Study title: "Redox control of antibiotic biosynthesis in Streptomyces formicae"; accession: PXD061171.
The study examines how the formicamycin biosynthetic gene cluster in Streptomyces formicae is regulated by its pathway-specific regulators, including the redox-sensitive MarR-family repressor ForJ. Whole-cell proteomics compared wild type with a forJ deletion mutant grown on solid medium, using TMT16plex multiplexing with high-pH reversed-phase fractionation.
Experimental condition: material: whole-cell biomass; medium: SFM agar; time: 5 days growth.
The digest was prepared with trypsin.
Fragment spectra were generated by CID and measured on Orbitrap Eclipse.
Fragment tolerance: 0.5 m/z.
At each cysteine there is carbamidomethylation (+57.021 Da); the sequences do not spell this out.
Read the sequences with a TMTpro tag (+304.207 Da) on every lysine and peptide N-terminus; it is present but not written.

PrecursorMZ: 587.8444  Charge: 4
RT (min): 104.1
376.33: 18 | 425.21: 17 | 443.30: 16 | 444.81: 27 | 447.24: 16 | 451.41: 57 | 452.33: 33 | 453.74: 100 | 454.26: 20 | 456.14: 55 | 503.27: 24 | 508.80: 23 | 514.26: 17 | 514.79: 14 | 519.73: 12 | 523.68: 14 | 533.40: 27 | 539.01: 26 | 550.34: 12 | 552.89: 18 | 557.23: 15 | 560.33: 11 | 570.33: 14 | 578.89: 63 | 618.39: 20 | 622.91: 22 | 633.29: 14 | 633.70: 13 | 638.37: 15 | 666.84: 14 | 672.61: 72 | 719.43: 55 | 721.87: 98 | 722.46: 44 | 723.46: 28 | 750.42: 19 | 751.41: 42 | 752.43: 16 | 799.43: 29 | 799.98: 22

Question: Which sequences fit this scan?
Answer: VSPTTIIDLVVGPDGEK (99%)

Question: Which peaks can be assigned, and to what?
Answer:
376.33	a1
451.41	y1
453.74	y6++
552.89	y8++
560.33	a3
570.33	b3-H2O
622.91	b9++
666.84	y10++
672.61	b10++
721.87	b11++
750.42	b12++

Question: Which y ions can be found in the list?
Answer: y1, y6, y8 and y10.